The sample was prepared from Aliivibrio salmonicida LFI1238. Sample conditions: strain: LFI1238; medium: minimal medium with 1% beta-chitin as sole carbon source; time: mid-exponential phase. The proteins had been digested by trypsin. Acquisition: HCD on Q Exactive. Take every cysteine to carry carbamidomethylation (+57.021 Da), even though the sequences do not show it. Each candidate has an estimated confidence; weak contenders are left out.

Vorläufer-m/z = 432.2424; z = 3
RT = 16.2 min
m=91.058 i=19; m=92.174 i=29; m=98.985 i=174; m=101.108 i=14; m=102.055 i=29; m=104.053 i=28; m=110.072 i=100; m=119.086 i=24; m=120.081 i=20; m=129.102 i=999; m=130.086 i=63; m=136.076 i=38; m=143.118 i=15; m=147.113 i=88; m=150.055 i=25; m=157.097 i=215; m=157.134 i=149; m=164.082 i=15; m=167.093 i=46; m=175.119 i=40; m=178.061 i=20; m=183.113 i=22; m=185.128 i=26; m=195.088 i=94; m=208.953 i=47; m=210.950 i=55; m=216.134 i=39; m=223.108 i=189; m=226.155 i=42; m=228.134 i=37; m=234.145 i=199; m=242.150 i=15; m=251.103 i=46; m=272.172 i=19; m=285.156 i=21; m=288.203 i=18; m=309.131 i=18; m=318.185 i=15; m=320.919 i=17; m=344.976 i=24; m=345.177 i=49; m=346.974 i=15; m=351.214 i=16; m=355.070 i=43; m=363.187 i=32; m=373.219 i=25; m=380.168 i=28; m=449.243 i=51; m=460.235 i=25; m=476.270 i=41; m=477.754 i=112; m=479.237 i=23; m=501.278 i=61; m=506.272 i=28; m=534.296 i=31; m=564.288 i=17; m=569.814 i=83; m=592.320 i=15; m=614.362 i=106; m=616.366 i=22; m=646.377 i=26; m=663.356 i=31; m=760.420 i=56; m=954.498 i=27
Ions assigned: 101.108 = K immonium, 102.055 = E immonium, 110.072 = H immonium, 129.102 = a2+, 130.086 = y1-NH3+, 147.113 = y1+, 157.097 = b2+, 157.134 = internal-AI-CO, 167.093 = internal-GH-CO, 185.128 = internal-AI, 195.088 = internal-GH, 216.134 = y2-H2O+, 228.134 = b3+, 234.145 = y2+, 242.150 = internal-AIG, 285.156 = internal-NAV, 309.131 = internal-GHN, 345.177 = y3-H2O+, 363.187 = y3+, 380.168 = internal-GHNA, 449.243 = y8++, 476.270 = y4+, 477.754 = y9++, 534.296 = y10++, 569.814 = y11++, 646.377 = y6+, 760.420 = y7+, 954.498 = y9+
Interpretation: GVAIGHNAVIESK
Certainty: 99%
Other candidates: nothing close
Molecular formula: C56H95N17O18 | Theoretical neutral mass: 1293.7041 Da | Mass error: +1.0 ppm | Matched intensity: 66% | Backbone bonds with an ion: 10 of 12 | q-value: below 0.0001 | Organism: Aliivibrio salmonicida | Precursor neutral mass: 1293.705 Da | Order not shown by the fragments: G1-V2, A8-V9